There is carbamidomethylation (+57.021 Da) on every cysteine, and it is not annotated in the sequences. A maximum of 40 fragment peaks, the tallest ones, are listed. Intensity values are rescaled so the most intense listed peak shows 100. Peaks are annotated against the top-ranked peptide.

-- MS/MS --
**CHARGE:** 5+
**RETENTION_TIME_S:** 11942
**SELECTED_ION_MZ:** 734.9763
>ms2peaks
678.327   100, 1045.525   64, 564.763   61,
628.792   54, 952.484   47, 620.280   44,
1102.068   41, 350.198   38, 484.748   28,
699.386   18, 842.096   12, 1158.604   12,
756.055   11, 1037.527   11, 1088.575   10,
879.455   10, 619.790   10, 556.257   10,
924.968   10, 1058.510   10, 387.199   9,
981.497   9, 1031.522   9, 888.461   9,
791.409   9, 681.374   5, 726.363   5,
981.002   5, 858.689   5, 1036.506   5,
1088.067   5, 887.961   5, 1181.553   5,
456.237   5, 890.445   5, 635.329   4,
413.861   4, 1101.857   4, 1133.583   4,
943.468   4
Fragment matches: [(350.20, "y6^2"), (387.20, "y3"), (456.24, "y8^2"), (484.75, "y9^2"), (564.76, "y10^2"), (619.79, "y11-H2O^2"), (620.28, "y11-NH3^2"), (628.79, "y11^2"), (635.33, "b15^3"), (678.33, "y12^2"), (681.37, "y6-H2O"), (699.39, "y6"), (726.36, "y13-NH3^2"), (791.41, "y14^2"), (879.46, "y22^3"), (887.96, "b14^2"), (888.46, "b14^2 M+1"), (952.48, "b15^2"), (1045.53, "b16^2"), (1102.07, "b17^2"), (1158.60, "b18^2")]
Candidate: IEKKYDEELEERLVEWIIVQCGPDVGRPDR - fairly high
Modifications: only the fixed ones; Elemental formula: C161H256N44O52S; Monoisotopic mass: 3669.8461 Da; Share of listed intensity explained: 81%; From protein: Transgelin (TAGLN, Q01995); Protein positions: 18-47; Organism: Homo sapiens; Observed mass: 3669.845 Da; Residues whose order the peaks leave open: I1-E8, L9-V14, P23-D24, V25-R27, P28-R30

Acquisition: The biological material was derived from Homo sapiens. Recorded for this sample: material: saphenous vein tissue; clinical group: normal saphenous vein; extract: 0.5 M NaCl extract. Proteins were digested with trypsin. Which fragmentation method? HCD.